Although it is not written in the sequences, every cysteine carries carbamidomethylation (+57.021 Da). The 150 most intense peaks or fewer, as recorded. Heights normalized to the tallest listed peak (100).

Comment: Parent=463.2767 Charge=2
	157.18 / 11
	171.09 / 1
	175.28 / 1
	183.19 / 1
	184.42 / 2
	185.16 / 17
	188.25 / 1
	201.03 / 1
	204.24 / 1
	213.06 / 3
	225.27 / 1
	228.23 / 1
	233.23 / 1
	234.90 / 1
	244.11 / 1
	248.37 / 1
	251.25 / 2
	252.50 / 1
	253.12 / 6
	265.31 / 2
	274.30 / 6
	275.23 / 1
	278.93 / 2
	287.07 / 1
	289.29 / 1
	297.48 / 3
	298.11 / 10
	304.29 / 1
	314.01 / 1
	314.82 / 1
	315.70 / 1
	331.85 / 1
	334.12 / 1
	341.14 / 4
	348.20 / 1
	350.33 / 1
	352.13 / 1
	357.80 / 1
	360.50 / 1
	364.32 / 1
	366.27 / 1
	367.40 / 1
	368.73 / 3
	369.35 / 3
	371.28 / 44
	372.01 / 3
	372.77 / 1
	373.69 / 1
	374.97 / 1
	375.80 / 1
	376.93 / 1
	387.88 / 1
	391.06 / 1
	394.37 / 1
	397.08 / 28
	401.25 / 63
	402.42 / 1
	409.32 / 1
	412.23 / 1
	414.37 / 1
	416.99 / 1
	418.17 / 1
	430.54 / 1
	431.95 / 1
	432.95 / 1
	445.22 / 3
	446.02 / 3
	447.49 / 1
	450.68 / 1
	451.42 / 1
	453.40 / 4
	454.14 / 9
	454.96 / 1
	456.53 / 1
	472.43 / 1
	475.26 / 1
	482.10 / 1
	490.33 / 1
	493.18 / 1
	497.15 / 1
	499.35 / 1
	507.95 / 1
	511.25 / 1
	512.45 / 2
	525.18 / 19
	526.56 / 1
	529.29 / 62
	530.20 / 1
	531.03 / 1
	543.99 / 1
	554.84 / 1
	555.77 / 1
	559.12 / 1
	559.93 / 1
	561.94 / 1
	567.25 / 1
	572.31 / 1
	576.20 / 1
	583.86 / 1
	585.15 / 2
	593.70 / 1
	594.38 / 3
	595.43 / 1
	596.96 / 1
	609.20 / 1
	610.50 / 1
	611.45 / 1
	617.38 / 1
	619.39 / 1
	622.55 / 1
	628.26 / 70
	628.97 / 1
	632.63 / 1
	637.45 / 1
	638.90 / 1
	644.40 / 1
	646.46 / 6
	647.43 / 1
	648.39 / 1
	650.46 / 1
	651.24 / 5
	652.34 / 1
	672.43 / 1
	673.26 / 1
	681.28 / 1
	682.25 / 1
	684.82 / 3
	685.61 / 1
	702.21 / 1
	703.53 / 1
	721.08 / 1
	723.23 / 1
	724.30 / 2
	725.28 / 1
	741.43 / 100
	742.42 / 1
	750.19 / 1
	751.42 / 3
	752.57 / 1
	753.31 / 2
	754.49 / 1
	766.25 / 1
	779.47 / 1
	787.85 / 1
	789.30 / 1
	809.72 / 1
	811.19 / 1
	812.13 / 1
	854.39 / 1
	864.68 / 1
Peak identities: 401.25 y(3), 529.29 y(4), 628.26 y(5), 741.43 y(6), 371.28 y(6)^2+, 185.16 b(2), 298.11 b(3), 397.08 b(4), 525.18 b(5), 751.42 b(7), 724.30 y(6)-NH3, 369.35 a(4), 594.38 a(6), 157.18 a(2) or y(1)-H2O, 454.14 precursor-H2O^2+, 402.42 y(3) iso1, 530.20 y(4) iso1, 725.28 y(6)-NH3 iso1, 742.42 y(6) iso1, 752.57 b(7) iso1
ID: AIIVQPER
Confidence: almost certain, 99%
Next best: none in contention
Modified residues: none; Error: -0.5 ppm; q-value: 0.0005

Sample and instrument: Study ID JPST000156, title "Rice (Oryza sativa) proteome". Sample from Oryza sativa. Sample conditions: material: undifferentiated cultured cells; extract: tryptic digest; fraction: SCX fraction 1. The digest was prepared with trypsin. Which instrument? LTQ Orbitrap. Fragment m/z values are accurate only to about 0.5.